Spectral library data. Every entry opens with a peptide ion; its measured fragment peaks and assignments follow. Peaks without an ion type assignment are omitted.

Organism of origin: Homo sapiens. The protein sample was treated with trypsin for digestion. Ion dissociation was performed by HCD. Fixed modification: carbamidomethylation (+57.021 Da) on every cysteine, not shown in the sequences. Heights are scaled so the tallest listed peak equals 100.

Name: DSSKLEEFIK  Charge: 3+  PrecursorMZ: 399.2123
102.056 25 imm. E
120.081 41 imm. F
129.103 100 y1-H2O
130.087 36 y1-NH3
147.113 44 y1
175.072 38 a2
185.056 3 b2-H2O
242.186 4 y2-H2O
260.197 17 y2
329.216 2 internal SKL
372.179 4 internal LEE
407.266 11 y3
453.769 3 y7^2
497.285 6 y8^2
518.298 6 y4-H2O
536.307 10 y4
540.803 4 y9^2
647.339 3 y5-H2O
665.346 13 y5
760.421 3 y6-H2O
778.436 26 y6
Estimated confidence: firm

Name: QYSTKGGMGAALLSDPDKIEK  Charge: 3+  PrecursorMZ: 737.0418
129.103 23 y1-H2O
130.088 4 y1-NH3
147.114 9 y1
200.105 10 internal GAA
258.147 6 y2-H2O
276.157 9 y2
365.213 11 y6^2
389.243 6 y3
517.339 20 y4
522.783 19 y9^2
579.327 8 y10^2
583.315 8 internal PDKIE
729.419 100 y6
731.036 9 p-H2O^3
844.445 27 y7
931.485 81 y8
1044.555 50 y9
1157.659 9 y10
1228.677 11 y11
Estimated confidence: good

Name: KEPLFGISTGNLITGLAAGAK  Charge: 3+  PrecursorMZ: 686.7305
120.082 29 imm. F
129.103 31 y1-H2O
143.119 3 internal GI-CO
147.114 16 y1
171.113 3 internal GI
183.150 15 internal PL-CO
185.130 5 internal LA
187.145 3 internal IT-CO
189.087 4 internal ST
199.181 5 internal LI-CO
200.103 4 internal AAG
200.140 3 y2-H2O
201.125 5 y2-NH3
211.145 13 internal PL
215.140 10 internal IT
227.177 4 internal LI
240.135 14 b2-H2O
258.146 5 b2
275.173 17 y3
346.210 16 y4
358.214 4 internal PLF
415.238 3 internal PLFG
417.247 15 y5
468.283 3 b4
530.328 4 y6
587.352 43 y7
615.352 12 b5
629.347 11 b12^2
672.382 4 b6
688.403 100 y8
785.449 9 b7
801.486 48 y9
914.568 4 y10
1144.594 15 b11
1257.694 9 b12
Estimated confidence: firm

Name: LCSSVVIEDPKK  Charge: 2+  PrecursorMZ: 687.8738
129.103 40 y1-H2O
130.087 10 y1-NH3
133.044 16 imm. C(cam)
147.114 26 y1
185.166 16 internal VI-CO
213.088 5 internal DP
213.161 12 internal VI
226.156 44 internal PK
246.129 24 a2
248.072 8 internal CS
274.123 59 b2
275.210 6 y2
317.092 9 internal CSS-H2O
335.105 5 internal CSS
341.185 4 internal DPK
354.254 6 y3-H2O
361.157 9 b3
372.263 100 y3
430.179 9 b4-H2O
434.174 5 internal CSSV
487.293 15 y4
519.263 7 a5
529.249 5 b5-H2O
547.254 5 b5
616.337 15 y5
631.331 7 y11^2
631.828 8 y11^2+i
729.420 34 y6
828.488 46 y7
927.559 13 y8
1014.591 17 y9
1101.623 57 y10
Estimated confidence: firm